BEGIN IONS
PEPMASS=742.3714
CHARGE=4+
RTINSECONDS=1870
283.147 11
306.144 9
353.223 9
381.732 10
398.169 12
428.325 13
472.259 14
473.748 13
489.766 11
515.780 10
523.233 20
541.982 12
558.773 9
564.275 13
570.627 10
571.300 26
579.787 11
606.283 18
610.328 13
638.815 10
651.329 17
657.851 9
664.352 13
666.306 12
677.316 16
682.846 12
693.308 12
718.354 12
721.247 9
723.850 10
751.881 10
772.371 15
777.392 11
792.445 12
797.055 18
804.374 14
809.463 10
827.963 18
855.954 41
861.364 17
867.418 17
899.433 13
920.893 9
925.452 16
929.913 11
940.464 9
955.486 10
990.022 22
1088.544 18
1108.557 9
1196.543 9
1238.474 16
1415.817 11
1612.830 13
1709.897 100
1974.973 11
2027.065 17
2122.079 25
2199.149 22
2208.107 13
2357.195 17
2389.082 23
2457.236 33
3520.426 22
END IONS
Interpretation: YYALVC[Carbamidomethyl]YGPGIPISTLHDGRTDQEIK (0.60)
Peak identities: 1709.90 [y15] | 2357.20 [y21] | 473.75 [y8(2+)] | 1612.83 [y14] | 610.33 [b5] | 398.17 [b3] | 570.63 [y15(3+)] | 1108.56 [b20-18(2+)]

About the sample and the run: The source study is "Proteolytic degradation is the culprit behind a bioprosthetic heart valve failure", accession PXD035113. Sample origin: Homo sapiens. Peptides were produced with trypsin as the protease. Mass spectrometer: maXis.